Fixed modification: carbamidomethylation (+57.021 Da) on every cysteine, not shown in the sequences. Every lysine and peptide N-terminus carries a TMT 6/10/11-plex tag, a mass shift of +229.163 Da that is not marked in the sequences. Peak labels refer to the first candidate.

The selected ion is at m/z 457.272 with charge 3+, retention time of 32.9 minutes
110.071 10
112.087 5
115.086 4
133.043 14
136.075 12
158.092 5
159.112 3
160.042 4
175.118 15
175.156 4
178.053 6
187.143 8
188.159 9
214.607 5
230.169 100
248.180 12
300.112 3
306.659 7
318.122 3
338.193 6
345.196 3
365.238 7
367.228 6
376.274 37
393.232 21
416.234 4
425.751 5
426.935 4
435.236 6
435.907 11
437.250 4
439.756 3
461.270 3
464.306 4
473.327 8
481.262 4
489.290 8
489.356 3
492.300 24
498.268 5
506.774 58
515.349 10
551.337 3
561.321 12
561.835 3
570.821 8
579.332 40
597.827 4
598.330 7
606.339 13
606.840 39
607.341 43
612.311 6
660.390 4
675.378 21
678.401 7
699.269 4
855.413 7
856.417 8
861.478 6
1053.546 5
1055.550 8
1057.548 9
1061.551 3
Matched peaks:
376.274,y1 +K
439.756,y5++
489.290,y6++ +V
393.232,b1 +Y
492.300,b2 +V
579.332,b3 +S
678.401,b4 +V
515.349,y2-NH3
675.378,y3-NH3
338.193,y3-NH3++
861.478,y5-NH3
561.321,b3-H2O
660.390,b4-H2O
365.238,a1
464.306,a2
551.337,a3
112.087,imm. R-NH3
133.043,imm. C(cam)
136.075,imm. Y
230.169,cleaved tag
Proposed peptide: YVSVCRK
Estimated confidence: near certain
Could also be: none in contention
Modifications: only the fixed ones | Elemental formula: C55[13C]8H106N14[15N]2O15S | Explained intensity: 47% | Cleavages seen: 5 of 6

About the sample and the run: The digesting enzyme was trypsin.